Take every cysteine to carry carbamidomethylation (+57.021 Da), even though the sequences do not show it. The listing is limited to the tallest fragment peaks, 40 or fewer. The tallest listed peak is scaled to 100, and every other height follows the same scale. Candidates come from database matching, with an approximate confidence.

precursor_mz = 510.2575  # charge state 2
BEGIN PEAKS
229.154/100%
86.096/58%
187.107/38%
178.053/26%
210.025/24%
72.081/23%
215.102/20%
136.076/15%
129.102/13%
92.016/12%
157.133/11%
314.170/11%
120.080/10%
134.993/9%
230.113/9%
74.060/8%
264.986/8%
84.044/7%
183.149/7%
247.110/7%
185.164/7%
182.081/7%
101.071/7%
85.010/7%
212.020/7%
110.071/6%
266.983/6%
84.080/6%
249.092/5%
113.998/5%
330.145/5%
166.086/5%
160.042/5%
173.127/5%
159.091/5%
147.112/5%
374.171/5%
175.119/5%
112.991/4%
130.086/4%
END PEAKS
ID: none found

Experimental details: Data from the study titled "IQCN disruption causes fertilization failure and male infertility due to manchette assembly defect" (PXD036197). The biological material was derived from Mus musculus. Experimental condition: strain: C57BL/6J; material: testis; time: 8 weeks of age; extract: calmodulin immunoprecipitation eluate. The peptides result from digestion with trypsin. MS used: Q Exactive HF. The software merged each recognised isotope cluster into one peak at charge 1.